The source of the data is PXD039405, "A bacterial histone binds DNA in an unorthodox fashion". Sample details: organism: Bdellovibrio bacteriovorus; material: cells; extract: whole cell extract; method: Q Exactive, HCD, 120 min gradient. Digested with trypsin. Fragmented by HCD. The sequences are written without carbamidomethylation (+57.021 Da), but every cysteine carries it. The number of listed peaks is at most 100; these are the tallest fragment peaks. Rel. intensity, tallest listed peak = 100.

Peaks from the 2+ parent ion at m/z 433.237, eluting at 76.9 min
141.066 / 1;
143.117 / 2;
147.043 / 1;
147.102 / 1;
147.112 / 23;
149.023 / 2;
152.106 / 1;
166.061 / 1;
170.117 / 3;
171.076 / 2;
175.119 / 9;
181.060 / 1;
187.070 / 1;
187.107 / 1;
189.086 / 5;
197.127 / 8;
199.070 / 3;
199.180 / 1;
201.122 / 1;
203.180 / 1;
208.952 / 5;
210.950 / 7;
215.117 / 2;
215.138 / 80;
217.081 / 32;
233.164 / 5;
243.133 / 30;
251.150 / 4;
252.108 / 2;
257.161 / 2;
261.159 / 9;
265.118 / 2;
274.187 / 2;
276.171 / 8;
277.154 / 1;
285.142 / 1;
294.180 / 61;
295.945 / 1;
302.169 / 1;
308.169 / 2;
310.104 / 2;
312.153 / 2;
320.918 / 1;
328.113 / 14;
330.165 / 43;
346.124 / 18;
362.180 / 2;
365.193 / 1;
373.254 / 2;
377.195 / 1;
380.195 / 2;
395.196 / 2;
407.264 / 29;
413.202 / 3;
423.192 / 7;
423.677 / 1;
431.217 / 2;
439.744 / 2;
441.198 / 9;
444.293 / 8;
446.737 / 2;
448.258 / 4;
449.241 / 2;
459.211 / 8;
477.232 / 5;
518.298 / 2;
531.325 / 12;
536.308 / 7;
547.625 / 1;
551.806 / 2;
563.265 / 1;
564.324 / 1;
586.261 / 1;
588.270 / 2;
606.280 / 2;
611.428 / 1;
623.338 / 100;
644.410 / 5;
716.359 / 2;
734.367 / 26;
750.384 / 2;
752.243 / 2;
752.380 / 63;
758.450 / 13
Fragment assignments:
y1 +K: 147.112
y2 +F: 294.180
y3 +L: 407.264
y4 +E: 536.308
y5 +S: 623.338
y6 +E: 752.380
b2 +IE: 243.133
b3 +S: 330.165
b4 +E: 459.211
y2-H2O: 276.171
y2-NH3: 277.154
y4-H2O: 518.298
y6-H2O: 734.367
b3-H2O: 312.153
b4-H2O: 441.198
a2: 215.138
a3: 302.169
int ES-CO: 189.086
int ES-H2O: 199.070
int ES: 217.081
int LF-CO: 233.164
int LF: 261.159
int ESE-H2O: 328.113
int ESE: 346.124
int SELF: 477.232
Best match: IESELFK [50%]; LESELFK [50%]
These differ only by I and L, which have the same mass.
Measured neutral mass: 864.459 Da